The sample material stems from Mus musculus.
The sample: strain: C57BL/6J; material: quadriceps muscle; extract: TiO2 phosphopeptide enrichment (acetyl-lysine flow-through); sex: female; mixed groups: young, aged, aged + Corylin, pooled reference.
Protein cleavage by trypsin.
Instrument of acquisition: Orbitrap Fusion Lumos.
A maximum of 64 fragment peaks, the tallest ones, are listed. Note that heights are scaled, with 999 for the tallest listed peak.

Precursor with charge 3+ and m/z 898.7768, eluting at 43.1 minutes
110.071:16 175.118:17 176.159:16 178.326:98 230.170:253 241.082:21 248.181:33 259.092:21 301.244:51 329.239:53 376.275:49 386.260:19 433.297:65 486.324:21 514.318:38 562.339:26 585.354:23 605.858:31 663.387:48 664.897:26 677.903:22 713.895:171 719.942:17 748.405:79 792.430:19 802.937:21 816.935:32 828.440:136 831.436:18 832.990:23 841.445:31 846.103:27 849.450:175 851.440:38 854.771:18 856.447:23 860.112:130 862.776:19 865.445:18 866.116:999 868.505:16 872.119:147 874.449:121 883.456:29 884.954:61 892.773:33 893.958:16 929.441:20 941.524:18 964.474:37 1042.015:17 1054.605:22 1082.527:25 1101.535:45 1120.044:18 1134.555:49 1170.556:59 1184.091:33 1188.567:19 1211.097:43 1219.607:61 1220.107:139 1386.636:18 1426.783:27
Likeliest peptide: (tmt)-VGQAQDILRTDS(ph)HDGETEGK(tmt)
ID confidence: 0.99
Calculated mass: 2693.3063 Da; Mass error: +0.8 ppm; Matched intensity: 71%; Backbone bonds with an ion: 17 of 19; Source protein: Docking protein 1 (Dok1, P97465); Order taken from the database: Q5-D6, T10-D11
Annotation: [(110.071, "H immonium"), (230.170, "tag ion"), (301.244, "a1"), (329.239, "b1"), (376.275, "y1"), (386.260, "b2"), (433.297, "y2"), (486.324, "a3"), (514.318, "b3"), (562.339, "y3"), (585.354, "b4"), (605.858, "b9^2+"), (663.387, "y4"), (713.895, "b11^2+"), (748.405, "b12-98^2+"), (792.430, "y5"), (816.935, "b13-98^2+"), (828.440, "b6"), (831.436, "y6-18"), (849.450, "y6"), (866.116, "precursor-98^3+"), (874.449, "b14-98^2+"), (884.954, "y14-98^2+"), (892.773, "precursor-18^3+"), (941.524, "b7"), (964.474, "y7"), (1042.015, "y17-98^2+"), (1054.605, "b8"), (1082.527, "b18-98^2+"), (1101.535, "y8"), (1134.555, "y19-98^2+"), (1170.556, "y9-98"), (1386.636, "y11-98"), (1426.783, "b11")]